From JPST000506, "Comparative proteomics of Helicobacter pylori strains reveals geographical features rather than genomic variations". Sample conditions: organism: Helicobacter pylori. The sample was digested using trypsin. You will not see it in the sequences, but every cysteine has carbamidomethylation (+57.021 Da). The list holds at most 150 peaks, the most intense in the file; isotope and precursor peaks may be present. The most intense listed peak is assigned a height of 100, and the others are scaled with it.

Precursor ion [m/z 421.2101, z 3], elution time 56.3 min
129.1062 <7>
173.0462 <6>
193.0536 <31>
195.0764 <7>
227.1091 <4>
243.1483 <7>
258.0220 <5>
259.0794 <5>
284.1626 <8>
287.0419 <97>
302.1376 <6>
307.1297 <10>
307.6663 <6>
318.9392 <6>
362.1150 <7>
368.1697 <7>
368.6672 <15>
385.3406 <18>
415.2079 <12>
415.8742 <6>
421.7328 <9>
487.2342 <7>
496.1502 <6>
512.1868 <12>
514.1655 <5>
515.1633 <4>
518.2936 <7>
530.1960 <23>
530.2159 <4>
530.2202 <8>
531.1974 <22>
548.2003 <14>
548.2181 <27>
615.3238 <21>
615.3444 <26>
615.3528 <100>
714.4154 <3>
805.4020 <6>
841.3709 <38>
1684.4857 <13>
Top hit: QM[Oxidation]GQSVPENKK
Confidence in the match: very likely, 90%
Matched intensity: 17%
Species: Helicobacter pylori
Precursor neutral mass: 1260.608 Da
Stretches of unproven order: Q1-S5, E8-K11
Interpreted peaks:
b2-NH3: 259.0794
p-H2O^3: 415.2079
y4: 518.2936
b5-H2O: 530.1960
b5: 548.2181
y5: 615.3444
y6: 714.4154